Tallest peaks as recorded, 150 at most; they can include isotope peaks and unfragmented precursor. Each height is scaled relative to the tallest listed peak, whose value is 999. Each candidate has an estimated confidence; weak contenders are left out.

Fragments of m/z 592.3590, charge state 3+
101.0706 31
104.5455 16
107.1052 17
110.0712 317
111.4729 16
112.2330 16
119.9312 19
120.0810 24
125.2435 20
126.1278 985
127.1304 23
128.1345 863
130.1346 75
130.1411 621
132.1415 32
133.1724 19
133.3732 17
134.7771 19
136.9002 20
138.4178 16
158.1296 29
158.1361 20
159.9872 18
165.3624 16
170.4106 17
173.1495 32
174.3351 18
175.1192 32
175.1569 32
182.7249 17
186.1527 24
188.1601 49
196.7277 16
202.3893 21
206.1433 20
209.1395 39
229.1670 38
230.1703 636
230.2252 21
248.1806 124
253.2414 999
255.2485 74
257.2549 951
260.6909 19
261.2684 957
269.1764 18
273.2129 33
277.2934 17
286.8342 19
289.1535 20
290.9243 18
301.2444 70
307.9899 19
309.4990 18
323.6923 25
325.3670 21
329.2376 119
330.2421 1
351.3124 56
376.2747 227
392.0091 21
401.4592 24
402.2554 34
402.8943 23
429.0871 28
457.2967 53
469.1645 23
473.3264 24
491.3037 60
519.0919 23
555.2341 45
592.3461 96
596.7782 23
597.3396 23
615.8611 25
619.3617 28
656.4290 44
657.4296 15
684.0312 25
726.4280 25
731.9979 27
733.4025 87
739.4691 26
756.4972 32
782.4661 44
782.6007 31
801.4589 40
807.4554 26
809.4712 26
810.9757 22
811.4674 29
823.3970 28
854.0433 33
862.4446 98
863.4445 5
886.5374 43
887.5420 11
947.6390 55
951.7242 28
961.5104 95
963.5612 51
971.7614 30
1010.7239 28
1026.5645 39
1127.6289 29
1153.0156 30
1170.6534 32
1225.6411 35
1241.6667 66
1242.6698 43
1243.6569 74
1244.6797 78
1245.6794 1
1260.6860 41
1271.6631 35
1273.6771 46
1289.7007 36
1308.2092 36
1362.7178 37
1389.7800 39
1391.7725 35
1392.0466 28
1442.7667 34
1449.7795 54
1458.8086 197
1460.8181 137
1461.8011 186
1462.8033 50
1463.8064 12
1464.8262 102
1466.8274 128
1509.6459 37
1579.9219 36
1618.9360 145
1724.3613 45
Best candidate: (+229.16)-VQK(+229.16)VENQDK(+229.16), probability 0.90
Monoisotopic mass: 1774.0557 Da
Precursor mass error: -0.3 ppm
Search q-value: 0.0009
From protein: Protein phosphatase inhibitor 2 (MGAL_10B050903, A0A8B6HFA5)
Protein positions: 191-199
Protein's organism: Mytilus galloprovincialis
Precursor neutral mass: 1774.055 Da
Order not shown by the fragments: none
Matched peaks: imm. Q at 101.0706, reporter ion at 126.1278, reporter ion at 127.1304, reporter ion at 128.1345, reporter ion at 130.1346, reporter ion at 130.1411, tag ion at 230.1703, a1 at 301.2444, b1 at 329.2376, b1 M+1 at 330.2421, y1 at 376.2747, b2 at 457.2967, y2 at 491.3037, y3 at 619.3617, y4 at 733.4025, y5 at 862.4446, y5 M+1 at 863.4445, y6 at 961.5104

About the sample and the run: The specimen is from Mytilus galloprovincialis. Conditions of this sample: run type: fraction series; material: gills; mixed conditions: control, solvent control (acetone) and TDCPP 10 µg/L at 7 and 28 days; extract: high pH reversed-phase peptide fraction; fraction: fraction 5. Protease used: trypsin. These spectra were measured on LTQ Orbitrap Elite.